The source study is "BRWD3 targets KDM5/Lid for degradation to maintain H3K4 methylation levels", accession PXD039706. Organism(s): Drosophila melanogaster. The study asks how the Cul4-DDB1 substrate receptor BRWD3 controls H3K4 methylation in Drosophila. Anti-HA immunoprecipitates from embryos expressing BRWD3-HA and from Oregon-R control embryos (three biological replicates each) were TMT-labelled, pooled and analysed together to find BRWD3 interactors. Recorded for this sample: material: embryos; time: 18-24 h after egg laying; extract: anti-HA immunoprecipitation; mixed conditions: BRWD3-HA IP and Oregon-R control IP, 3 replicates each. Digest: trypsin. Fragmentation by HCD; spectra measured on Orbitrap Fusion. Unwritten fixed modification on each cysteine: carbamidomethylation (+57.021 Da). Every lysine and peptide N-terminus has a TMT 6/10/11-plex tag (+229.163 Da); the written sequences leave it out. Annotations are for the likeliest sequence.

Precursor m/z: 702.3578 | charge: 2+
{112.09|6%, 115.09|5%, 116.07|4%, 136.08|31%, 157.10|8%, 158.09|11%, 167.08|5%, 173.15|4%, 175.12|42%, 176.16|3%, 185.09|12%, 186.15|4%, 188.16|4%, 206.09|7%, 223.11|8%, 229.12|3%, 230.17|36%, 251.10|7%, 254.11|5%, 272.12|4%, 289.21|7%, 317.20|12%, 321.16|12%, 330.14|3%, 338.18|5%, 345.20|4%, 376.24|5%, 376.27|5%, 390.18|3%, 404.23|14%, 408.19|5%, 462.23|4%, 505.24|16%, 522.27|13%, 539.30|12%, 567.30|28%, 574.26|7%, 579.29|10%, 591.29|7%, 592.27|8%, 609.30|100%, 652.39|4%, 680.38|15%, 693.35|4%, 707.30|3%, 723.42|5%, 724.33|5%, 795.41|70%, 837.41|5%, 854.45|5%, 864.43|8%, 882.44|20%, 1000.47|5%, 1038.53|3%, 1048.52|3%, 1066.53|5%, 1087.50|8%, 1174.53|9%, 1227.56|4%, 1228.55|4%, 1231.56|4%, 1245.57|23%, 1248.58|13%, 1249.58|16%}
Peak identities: y1 +R at 175.12 | y2 +Y at 338.18 | y4 +PS at 522.27 | y5 +S at 609.30 | y6 +D at 724.33 | y7 +L at 837.41 | y8 +Y at 1000.47 | y9 +S at 1087.50 | b1 +S at 317.20 | b2 +S at 404.23 | b3 +Y at 567.30 | b4 +L at 680.38 | b5 +D at 795.41 | b6 +S at 882.44 | b8 +PS at 1066.53 | y1-NH3 at 158.09 | y2-NH3 at 321.16 | y3-NH3 at 408.19 | y4-NH3 at 505.24 | y5-H2O at 591.29 | y5-NH3 at 592.27 | y6-NH3 at 707.30 | b6-H2O at 864.43 | b8-H2O at 1048.52 | a1 at 289.21 | a2 at 376.24 | a3 at 539.30 | a4 at 652.39 | a6 at 854.45 | a8 at 1038.53 | p-H2O^2 at 693.35 | SP-CO internal at 157.10 | SP-H2O internal at 167.08 | SP internal at 185.09 | SY-CO internal at 223.11 | LD internal at 229.12 | SY internal at 251.10 | SPS-H2O internal at 254.11 | SPS internal at 272.12 | immonium R-NH3 at 112.09 | immonium Y at 136.08 | whole tag at 230.17
Leading candidate: SSYLDSPSYR
Probability correct: 0.90
Mods: only the fixed ones
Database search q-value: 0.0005
Species: Drosophila melanogaster
Observed mass: 1402.701 Da
Cleavage: one end was not made by the enzyme
Order taken from the database: P7-S8